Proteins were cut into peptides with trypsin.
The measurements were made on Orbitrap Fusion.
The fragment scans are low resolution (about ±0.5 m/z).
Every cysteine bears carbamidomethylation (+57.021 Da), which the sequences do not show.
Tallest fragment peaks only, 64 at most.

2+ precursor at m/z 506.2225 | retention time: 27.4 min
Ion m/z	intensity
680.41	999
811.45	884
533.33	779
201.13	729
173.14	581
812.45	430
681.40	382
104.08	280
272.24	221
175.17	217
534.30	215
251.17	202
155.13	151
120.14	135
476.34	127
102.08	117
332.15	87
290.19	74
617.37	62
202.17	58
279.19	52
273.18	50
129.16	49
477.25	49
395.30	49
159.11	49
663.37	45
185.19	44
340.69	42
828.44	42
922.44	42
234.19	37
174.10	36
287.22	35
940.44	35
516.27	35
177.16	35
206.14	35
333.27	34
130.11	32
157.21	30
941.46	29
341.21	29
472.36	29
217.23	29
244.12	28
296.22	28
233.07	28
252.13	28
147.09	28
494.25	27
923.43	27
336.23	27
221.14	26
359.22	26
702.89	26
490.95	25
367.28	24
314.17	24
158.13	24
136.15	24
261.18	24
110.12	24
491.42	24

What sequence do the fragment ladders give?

The precursor at m/z 506.2225, charge 2+, has a neutral mass of 1010.430 Da.

From a start of water plus a proton (19.018), the y ions read from the C-terminal end:
y1 175.17: +156.15 = R
y2 290.19: +115.02 = D
y3 476.34: +186.15 = W
y4 533.33: +56.99 = G
y5 680.41: +147.08 = F
y6 811.45: +131.04 = M
y7 940.44: +128.99 = E
From the last y ion to the whole peptide (MH+): 71.00 = A

b series | from N-terminus | start H+ (1.007):
b2 201.13: +200.12 = a gap that fits A + E, or L/I + S, or T + V (order open)
b3 332.15: +131.02 = M

So the match is AEMFGWDR, and its mass works out to 1010.428 Da.

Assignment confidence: 0.99
Interpreted peaks: {"imm M": 104.08, "imm F": 120.14, "y1-H2O": 157.21, "imm W": 159.11, "a2": 173.14, "y1": 175.17, "b2": 201.13, "y2-H2O": 272.24, "y2": 290.19, "b3-H2O": 314.17, "b3": 332.15, "y5 2+": 340.69, "y3": 476.34, "y3 iso1": 477.25, "y4-NH3": 516.27, "y4": 533.33, "y4 iso1": 534.30, "y5-NH3": 663.37, "y5": 680.41, "y5 iso1": 681.40, "y6": 811.45, "y6 iso1": 812.45, "y7-H2O": 922.44, "y7": 940.44}